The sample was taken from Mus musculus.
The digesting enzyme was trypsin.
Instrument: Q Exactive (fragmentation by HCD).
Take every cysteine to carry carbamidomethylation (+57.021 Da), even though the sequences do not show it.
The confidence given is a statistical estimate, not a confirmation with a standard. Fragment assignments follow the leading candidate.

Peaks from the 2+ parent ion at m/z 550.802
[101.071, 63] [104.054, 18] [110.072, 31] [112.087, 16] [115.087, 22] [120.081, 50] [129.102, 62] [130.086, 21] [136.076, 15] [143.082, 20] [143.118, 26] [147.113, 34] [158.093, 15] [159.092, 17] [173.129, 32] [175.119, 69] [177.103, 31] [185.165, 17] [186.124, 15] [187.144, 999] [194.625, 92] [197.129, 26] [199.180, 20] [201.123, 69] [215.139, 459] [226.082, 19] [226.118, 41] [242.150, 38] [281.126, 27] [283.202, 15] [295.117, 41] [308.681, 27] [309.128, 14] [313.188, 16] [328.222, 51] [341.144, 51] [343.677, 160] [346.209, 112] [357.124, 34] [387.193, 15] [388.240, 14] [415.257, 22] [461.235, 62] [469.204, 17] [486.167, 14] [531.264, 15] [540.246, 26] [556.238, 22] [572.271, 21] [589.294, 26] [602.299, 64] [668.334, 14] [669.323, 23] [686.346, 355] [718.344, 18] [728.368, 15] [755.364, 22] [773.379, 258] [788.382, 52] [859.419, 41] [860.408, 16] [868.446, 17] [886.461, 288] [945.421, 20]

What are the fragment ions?
y_1 at 147.113 | y_4 at 346.209 | y_5 at 461.235 | y_6 at 589.294 | y_7 at 686.346 | y_7^2 at 343.677 | y_8 at 773.379 | y_8^2 at 387.193 | y_9 at 886.461 | b_2 at 215.139 | b_3 at 328.222 | b_4 at 415.257 | y_1-18 at 129.102 | y_1-17 at 130.086 | y_2-17 at 201.123 | y_6-17 at 572.271 | y_7-18 at 668.334 | y_7-17 at 669.323 | y_8-18 at 755.364 | y_9-18 at 868.446 | b_2-18 at 197.129 | a_2 at 187.144 | internal AA-28 at 115.087 | internal AA at 143.082 | internal PQ at 226.118 | internal PQD at 341.144 | internal PQDGA at 469.204 | imm(Q) at 101.071

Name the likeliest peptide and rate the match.
TLLSPQDGAAK [0.99]

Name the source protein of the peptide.
Intraflagellar transport protein 172 homolog (Ift172, Q6VH22), residues 8 to 18.